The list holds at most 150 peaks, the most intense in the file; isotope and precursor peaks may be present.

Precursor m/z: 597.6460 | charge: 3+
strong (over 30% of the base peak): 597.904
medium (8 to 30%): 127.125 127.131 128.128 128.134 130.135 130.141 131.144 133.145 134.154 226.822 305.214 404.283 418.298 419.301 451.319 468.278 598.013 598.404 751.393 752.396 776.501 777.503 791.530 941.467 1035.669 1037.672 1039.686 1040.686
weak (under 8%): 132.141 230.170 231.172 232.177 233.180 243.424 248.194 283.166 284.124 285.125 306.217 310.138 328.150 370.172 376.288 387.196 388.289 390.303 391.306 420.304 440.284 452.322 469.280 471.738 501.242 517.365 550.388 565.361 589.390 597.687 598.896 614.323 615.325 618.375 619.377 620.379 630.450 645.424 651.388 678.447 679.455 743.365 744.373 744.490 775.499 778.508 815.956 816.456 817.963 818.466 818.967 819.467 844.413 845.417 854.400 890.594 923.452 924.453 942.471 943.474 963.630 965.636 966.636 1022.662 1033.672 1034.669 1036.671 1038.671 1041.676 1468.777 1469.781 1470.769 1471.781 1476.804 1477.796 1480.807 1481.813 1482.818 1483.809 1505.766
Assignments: 387.196 [y3 +PDR]; 501.242 [y4 +N]; 614.323 [y5 +I]; 743.365 [y6 +E]; 844.413 [y7 +T]; 941.467 [y8 +P]; 468.278 [b1 +[TMTpro]-Y]; 751.393 [b4 +PAD]; 370.172 [y3-NH3]; 923.452 [y8-H2O]; 440.284 [a1]; 284.124 [int. PAD]; 310.138 [int. PTE-H2O]; 328.150 [int. PTE]; 305.214 [tag ion]; 127.125 [reporter ion]; 127.131 [reporter ion]; 128.128 [reporter ion]; 128.134 [reporter ion]; 130.135 [reporter ion]; 130.141 [reporter ion]; 131.144 [reporter ion]; 132.141 [reporter ion]; 133.145 [reporter ion]; 134.154 [reporter ion]; 285.125 [int. PAD iso1]; 306.217 [tag ion iso1]; 469.280 [b1 iso1]; 615.325 [y5 iso1]; 744.373 [y6 iso1]; 752.396 [b4 iso1]; 845.417 [y7 iso1]; 924.453 [y8-H2O iso1]; 942.471 [y8 iso1]; 943.474 [y8 iso2]
Call: [TMTpro]-YPADVPTEINPDR
Match confidence: almost certain
Alternatives: n/a
PTMs: a TMTpro tag on the N-terminus | Error: -0.5 ppm | Matched intensity: 40% | Bond coverage: 8 of 12 | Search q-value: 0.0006 | Precursor neutral mass: 1789.916 Da

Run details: Digested with trypsin. Data acquired on Orbitrap Fusion Lumos.